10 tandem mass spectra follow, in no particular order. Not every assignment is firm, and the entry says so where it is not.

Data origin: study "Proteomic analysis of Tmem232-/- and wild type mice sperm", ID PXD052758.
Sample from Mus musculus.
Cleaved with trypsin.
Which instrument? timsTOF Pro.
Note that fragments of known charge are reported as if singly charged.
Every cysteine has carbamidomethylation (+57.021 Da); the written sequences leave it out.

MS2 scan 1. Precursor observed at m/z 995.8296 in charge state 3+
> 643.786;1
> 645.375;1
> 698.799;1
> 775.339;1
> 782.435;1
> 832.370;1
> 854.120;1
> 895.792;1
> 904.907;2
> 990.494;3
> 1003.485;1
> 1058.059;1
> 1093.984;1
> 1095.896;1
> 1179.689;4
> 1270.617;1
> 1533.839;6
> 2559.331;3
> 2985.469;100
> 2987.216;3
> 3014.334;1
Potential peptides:
1. GDAGQP[Oxidation]GEKGP[Oxidation]P[Oxidation]GAQGPP[Oxidation]GSPGPLGIAGLTGAR (outside chance)
Interpreted peaks: {"2985.469": "parent", "1533.839": "y17", "1179.689": "y13", "1270.617": "y28-NH3 2+", "645.375": "y7", "775.339": "b17 2+"}

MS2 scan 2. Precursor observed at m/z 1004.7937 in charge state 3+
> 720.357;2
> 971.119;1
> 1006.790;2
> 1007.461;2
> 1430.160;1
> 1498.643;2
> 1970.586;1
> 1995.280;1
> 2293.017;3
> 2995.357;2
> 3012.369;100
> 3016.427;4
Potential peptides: no reliable match

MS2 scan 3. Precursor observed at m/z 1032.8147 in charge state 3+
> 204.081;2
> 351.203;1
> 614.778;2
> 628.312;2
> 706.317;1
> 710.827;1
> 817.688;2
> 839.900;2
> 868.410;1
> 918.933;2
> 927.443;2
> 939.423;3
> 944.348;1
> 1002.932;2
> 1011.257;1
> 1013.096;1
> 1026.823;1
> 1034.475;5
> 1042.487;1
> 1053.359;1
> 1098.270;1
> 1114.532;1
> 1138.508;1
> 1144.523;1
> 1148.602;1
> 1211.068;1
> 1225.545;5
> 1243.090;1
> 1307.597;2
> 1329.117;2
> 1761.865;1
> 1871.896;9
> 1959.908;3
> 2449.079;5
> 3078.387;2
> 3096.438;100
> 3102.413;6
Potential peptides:
1. GDKGEQGPP[Oxidation]GPTGPQGPIGQP[Oxidation]GPSGADGEP[Oxidation]GPR (outside chance)
Interpreted peaks: {"3096.438": "parent", "1871.896": "b20", "1225.545": "y13", "1959.908": "y21", "939.423": "b10", "927.443": "b20-H2O 2+", "628.312": "y6", "1026.823": "parent-H2O 3+"}

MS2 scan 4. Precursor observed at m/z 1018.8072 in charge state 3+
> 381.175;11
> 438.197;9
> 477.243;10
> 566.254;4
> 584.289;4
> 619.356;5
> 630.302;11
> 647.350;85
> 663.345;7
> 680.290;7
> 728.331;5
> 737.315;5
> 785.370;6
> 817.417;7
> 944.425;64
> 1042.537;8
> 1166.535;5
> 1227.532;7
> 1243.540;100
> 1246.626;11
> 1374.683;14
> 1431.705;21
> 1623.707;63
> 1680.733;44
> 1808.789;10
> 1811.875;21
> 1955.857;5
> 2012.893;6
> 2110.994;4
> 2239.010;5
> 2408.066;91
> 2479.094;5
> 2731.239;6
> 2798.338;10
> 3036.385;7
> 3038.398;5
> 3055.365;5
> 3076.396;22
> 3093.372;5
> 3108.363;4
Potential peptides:
1. GLPGPPGAP[Oxidation]GPQGFQGPPGEP[Oxidation]GEP[Oxidation]GGSGPM[Oxidation]GPR (outside chance)
2. GLPGPPGAP[Oxidation]GPQGFQGPPGEP[Oxidation]GEP[Oxidation]GGSGP[Oxidation]MGPR (outside chance)
3. GLPGPPGAP[Oxidation]GPQGFQGPPGEP[Oxidation]GEP[Oxidation]GGSGPMGP[Oxidation]R (outside chance)
The doubt is over which residue is modified.
Interpreted peaks (best match): {"1243.540": "y13", "2408.066": "y25", "647.350": "b8", "944.425": "y10", "1623.707": "y17", "1680.733": "y18", "1431.705": "b16", "1811.875": "b20", "1374.683": "b15", "630.302": "y6", "381.175": "PPGE internal", "1246.626": "b14", "1808.789": "y19", "477.243": "PGPPGA internal", "1042.537": "b12", "817.417": "b10", "2012.893": "y21", "619.356": "a8", "1955.857": "y20", "2479.094": "y26", "2110.994": "b23"}

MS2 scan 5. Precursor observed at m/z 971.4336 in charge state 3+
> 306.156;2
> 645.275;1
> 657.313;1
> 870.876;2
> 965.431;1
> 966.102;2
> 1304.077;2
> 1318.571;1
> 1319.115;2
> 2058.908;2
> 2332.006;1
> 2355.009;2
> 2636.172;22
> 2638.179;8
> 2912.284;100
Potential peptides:
1. FEPGQSHAGVVQYSHN[Deamidated]QMQEHVDMR (outside chance)
2. FEPGQSHAGVVQYSHNQMQ[Deamidated]EHVDMR (outside chance)
3. FEPGQSHAGVVQ[Deamidated]YSHNQMQEHVDMR (outside chance)
4. FEPGQSHAGVVQYSHNQ[Deamidated]MQEHVDMR (outside chance)
The doubt is over which residue is modified.
Interpreted peaks (best match): {"2912.284": "parent", "2636.172": "y23", "306.156": "y2", "2058.908": "y17", "1304.077": "b23 2+", "965.431": "parent-H2O 3+", "1318.571": "y23 2+", "657.313": "y5"}

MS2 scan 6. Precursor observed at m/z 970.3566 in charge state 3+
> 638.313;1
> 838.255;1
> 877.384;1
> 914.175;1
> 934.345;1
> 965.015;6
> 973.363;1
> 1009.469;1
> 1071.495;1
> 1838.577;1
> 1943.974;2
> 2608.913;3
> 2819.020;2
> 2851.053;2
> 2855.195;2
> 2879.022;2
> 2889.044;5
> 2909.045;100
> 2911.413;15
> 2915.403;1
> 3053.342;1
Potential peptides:
1. GKDPCEEECP[Oxidation]GSSMGYMSQSAQYEK + a calcium ion in place of two protons (+37.947 Da) (site open) (outside chance)
Interpreted peaks: {"2909.045": "parent", "2608.913": "y22", "1071.495": "y9", "1838.577": "b16", "838.255": "b15 2+", "638.313": "y5"}

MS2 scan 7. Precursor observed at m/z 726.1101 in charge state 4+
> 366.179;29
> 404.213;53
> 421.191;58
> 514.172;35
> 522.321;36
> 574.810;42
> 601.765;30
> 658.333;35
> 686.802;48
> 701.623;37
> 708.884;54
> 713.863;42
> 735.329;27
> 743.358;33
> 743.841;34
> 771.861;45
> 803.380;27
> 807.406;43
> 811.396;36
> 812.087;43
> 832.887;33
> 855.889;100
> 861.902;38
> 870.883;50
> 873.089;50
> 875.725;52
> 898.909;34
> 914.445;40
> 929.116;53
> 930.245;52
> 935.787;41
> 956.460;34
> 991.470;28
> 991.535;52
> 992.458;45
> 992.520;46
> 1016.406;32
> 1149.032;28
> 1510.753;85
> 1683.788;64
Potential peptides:
1. VADALANAAGHLDDLPGALSALSDLHAHK plus a calcium ion in place of two protons (+37.947 Da), site not determined (uncertain)
Interpreted peaks: {"855.889": "b18 2+", "708.884": "y14 2+", "404.213": "y7 2+", "991.535": "y9", "686.802": "b14 2+", "807.406": "y7", "366.179": "HLD internal", "1149.032": "b24 2+", "991.470": "b21 2+"}

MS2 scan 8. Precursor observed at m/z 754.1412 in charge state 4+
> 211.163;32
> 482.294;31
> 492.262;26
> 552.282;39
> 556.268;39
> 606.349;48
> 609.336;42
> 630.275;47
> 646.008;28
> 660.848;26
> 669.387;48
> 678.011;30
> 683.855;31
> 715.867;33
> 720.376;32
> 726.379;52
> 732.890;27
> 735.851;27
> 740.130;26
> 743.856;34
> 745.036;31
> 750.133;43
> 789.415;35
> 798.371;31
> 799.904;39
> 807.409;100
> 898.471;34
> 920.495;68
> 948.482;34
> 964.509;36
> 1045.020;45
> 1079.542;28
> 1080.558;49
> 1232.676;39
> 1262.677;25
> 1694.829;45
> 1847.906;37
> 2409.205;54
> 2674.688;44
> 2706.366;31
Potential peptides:
1. KVADALANAAGHLDDLPGALSALSDLHAHK, carrying a sodium ion in place of a proton (+21.982 Da) at an undetermined site (uncertain)
Interpreted peaks: {"807.409": "y7", "920.495": "y8", "2409.205": "b25", "1080.558": "y21 2+", "669.387": "b7", "1045.020": "y20 2+", "1694.829": "b17", "1232.676": "b13", "964.509": "b11-H2O", "789.415": "y7-H2O", "720.376": "y6", "678.011": "y19 3+", "646.008": "b20 3+", "492.262": "y4", "1262.677": "y12"}

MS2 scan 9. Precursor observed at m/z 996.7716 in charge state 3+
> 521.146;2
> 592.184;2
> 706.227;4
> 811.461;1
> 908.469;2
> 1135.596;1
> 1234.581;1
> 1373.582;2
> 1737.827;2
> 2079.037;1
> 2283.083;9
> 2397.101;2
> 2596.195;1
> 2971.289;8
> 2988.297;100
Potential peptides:
1. CCAEANPPACYGTVLAEFQPLVEEPK, carrying a potassium ion in place of a proton (+37.956 Da) at an undetermined site (uncertain)
Interpreted peaks: {"2988.297": "parent", "2283.083": "y20", "706.227": "b6", "2397.101": "y21", "592.184": "b5", "521.146": "b4", "1234.581": "y22 2+", "811.461": "y7"}

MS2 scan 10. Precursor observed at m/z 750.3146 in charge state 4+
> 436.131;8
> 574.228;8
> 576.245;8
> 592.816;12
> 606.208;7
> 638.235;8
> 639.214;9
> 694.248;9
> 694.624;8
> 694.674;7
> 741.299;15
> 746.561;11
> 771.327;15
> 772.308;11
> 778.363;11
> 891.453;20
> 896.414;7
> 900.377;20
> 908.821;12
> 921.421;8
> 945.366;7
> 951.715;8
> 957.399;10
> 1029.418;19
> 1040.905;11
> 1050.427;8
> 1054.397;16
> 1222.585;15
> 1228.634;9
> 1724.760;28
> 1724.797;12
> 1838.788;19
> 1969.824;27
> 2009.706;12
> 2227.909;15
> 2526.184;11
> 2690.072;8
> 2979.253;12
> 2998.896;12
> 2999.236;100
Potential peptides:
1. KPEDWDEEMDGEWEPPVIQNPEYK, carrying a calcium ion in place of two protons (+37.947 Da) at an undetermined site (uncertain)
Interpreted peaks: {"1969.824": "y16", "891.453": "y7", "900.377": "b7", "1838.788": "y15", "1029.418": "b8", "1054.397": "b17 2+", "2227.909": "y18", "771.327": "b6", "592.816": "y10 2+", "778.363": "y6", "638.235": "b10 2+"}